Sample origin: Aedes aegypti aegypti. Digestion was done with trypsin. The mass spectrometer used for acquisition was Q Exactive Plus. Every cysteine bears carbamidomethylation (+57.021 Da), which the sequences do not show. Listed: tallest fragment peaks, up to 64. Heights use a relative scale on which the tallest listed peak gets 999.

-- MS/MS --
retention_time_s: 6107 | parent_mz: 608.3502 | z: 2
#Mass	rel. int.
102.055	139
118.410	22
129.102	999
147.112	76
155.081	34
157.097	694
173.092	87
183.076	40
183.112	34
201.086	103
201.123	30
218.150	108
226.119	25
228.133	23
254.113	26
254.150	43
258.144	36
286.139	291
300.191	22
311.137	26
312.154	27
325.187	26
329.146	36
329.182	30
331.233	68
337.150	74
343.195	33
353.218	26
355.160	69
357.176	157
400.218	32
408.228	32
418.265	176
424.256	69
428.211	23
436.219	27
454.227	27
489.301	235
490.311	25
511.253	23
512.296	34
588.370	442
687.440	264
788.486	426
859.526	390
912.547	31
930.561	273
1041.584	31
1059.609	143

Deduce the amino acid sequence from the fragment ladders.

From precursor m/z 608.3502 and charge 2+, the neutral mass comes to 1214.686 Da.

Starting from water plus a proton (19.018), the y series reads from the C-terminus:
y1 147.112: +128.094 = K
y2 218.150: +71.038 = A
y3 331.233: +113.083 = L/I
y4 418.265: +87.032 = S
y5 489.301: +71.036 = A
y6 588.370: +99.069 = V
y7 687.440: +99.070 = V
y8 788.486: +101.046 = T
y9 859.526: +71.040 = A
y10 930.561: +71.035 = A
y11 1059.609: +129.048 = E
Taking the last y ion from MH+ leaves 156.08 = a gap that could be R, or G + V

With a proton (1.007) as the starting point, the b ladder from the N-terminus reads:
b ion 157.097: +156.090 = a gap that could be R, or G + V
b ion 286.139: +129.042 = E
b ion 357.176: +71.037 = A
b ion 428.211: +71.035 = A

What the steps support is <gap 156.090>EAATVVASLAK; they leave the rest open. L stands for leucine or isoleucine, which have the same mass.

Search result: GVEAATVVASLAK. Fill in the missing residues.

GV weighs 156.090, for the gap of 156.090.
The peptide's calculated mass is 1214.687 Da.

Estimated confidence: firm, 99%
Fragment assignments: 147.112 y1, 218.150 y2, 331.233 y3, 418.265 y4, 489.301 y5, 588.370 y6, 687.440 y7, 788.486 y8, 859.526 y9, 930.561 y10, 1059.609 y11, 157.097 b2, 286.139 b3, 357.176 b4, 428.211 b5, 201.123 y2-NH3, 912.547 y10-H2O, 1041.584 y11-H2O, 511.253 b6-H2O, 129.102 a2, 258.144 a3, 329.182 a4, 400.218 a5, 155.081 internal AT-H2O, 173.092 internal AT, 183.076 internal EA-H2O, 201.086 internal EA, 300.191 internal TVV, 343.195 internal AATV, 102.055 imm E